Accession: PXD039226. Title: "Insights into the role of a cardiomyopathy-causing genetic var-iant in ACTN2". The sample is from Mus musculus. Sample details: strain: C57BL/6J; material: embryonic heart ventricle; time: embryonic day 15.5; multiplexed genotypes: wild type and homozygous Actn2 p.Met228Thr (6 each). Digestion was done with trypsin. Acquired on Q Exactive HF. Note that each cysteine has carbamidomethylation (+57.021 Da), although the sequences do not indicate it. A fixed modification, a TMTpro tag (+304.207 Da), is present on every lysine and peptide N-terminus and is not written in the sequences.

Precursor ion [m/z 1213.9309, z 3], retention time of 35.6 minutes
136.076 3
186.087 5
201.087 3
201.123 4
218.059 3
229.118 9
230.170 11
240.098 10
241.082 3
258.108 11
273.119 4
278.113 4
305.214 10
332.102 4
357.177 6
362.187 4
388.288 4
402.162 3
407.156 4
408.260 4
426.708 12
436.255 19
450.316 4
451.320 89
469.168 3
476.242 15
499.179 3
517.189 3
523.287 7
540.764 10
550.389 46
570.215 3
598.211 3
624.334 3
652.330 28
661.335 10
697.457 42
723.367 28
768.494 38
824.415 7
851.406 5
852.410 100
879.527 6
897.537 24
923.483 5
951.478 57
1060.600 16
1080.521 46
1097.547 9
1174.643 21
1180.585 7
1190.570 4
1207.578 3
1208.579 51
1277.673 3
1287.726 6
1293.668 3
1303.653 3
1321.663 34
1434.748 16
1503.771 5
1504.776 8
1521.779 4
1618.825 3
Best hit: MSEAEVEQLLSGQEDANGCINYEAFVK, 99%
Intensity explained: 88%; Backbone bonds with an ion: 21 of 26; Protein match: Myosin light chain 4 (Myl4, P09541); Protein positions: 162-188; Organism: Mus musculus
Assigned peaks:
ion	m/z
y1	451.32
y2	550.39
y3	697.46
y4	768.49
y5	897.54
y6	1060.60
y7	1174.64
y8	1287.73
y10	1504.78
y11	1618.83
b1	436.26
b2	523.29
b3	652.33
b4	723.37
b5	852.41
b6	951.48
b7	1080.52
b8	1208.58
b9	1321.66
b10	1434.75
b11	1521.78
y5-H2O	879.53
b8-H2O	1190.57
b9-H2O	1303.65
b11-H2O	1503.77
a1	408.26
a3	624.33
a5	824.42
a6	923.48
a8	1180.59
a9	1293.67
GQ internal	186.09
EA internal	201.09
LS internal	201.12
GC internal	218.06
EV internal	229.12
EQ-H2O internal	240.10
EQ internal	258.11
SGQ internal	273.12
NY internal	278.11
NGC internal	332.10
VEQ internal	357.18
SGQE internal	402.16
NYE internal	407.16
imm(Y)	136.08
tag ion	305.21